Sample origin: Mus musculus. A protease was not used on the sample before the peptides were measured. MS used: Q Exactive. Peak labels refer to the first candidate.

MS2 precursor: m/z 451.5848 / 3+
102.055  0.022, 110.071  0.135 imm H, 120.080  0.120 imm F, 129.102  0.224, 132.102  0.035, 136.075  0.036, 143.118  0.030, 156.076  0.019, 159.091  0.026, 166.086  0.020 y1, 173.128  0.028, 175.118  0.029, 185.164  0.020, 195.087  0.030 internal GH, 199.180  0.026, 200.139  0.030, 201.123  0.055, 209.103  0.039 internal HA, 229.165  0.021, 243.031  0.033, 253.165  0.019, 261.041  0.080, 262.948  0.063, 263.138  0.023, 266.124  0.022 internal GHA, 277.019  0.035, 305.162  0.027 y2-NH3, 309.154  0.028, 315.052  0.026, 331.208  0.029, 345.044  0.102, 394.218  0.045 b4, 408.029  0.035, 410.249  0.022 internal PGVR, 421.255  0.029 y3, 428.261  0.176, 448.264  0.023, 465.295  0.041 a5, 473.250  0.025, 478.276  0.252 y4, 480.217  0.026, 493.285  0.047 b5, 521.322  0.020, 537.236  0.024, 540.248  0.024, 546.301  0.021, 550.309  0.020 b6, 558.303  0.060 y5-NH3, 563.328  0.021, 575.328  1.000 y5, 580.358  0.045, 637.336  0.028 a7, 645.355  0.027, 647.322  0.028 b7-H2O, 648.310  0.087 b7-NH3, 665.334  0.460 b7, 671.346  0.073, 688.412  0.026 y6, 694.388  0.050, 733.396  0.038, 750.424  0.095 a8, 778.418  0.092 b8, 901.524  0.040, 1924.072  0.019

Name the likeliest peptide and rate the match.
* KGHAVGDIPGVRF 99%

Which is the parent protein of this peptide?
Small ribosomal subunit protein uS12 (Rps23, P62267), residues 108 to 120.

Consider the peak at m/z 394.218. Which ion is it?
For m/z 394.218, the assignment is b4: the first 4 residues (KGHA), charge 1+.

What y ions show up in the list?
y1, y3, y4, y5 and y6.

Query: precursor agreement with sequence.
Error in ppm: -2.6 (calculated m/z 451.5860).